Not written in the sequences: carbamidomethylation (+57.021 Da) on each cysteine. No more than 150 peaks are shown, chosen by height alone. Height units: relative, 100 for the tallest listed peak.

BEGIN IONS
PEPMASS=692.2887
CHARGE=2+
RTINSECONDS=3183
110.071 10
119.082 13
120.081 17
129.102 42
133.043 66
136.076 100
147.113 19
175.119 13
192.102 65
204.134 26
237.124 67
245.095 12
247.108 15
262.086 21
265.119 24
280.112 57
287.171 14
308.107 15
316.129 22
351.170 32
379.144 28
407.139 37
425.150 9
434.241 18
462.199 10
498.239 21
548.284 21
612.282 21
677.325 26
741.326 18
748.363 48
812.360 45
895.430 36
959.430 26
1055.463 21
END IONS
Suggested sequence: YTCFAENFM(+15.99)GK, 0.99
Formula: C61H86N14O19S2
Calculated mass: 1382.5635 Da
Error: -0.5 ppm
Taxon: Homo sapiens
Observed mass: 1382.563 Da
Labelled peaks:
  136.076 immonium Y
  237.124 a2
  133.043 immonium C(cam)
  280.112 int. CF-CO
  748.363 y7-CH4SO
  812.360 y7
  129.102 y1-H2O
  407.139 b3-H2O
  895.430 y8-CH4SO
  351.170 y3
  379.144 int. CFA
  677.325 y6-CH4SO
  959.430 y8
  204.134 y2
  265.119 b2
  612.282 y5
  1055.463 y9-CH4SO
  262.086 int. TC
  548.284 y5-CH4SO
  498.239 y4
  147.113 y1
  741.326 y6
  434.241 y4-CH4SO
  120.081 immonium F
  247.108 b2-H2O
  308.107 int. CF
  287.171 y3-CH4SO
  462.199 int. FAEN
  425.150 b3

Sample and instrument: Sample source (organism): Homo sapiens. Sample conditions: clinical group: histologically normal; time: adult; material: frontal cortex; extract: SDS-PAGE gel protein fractionation; method: gel fractionation, LTQ Orbitrap Elite; fraction: 06. Digested with trypsin. Spectra were acquired by HCD fragmentation.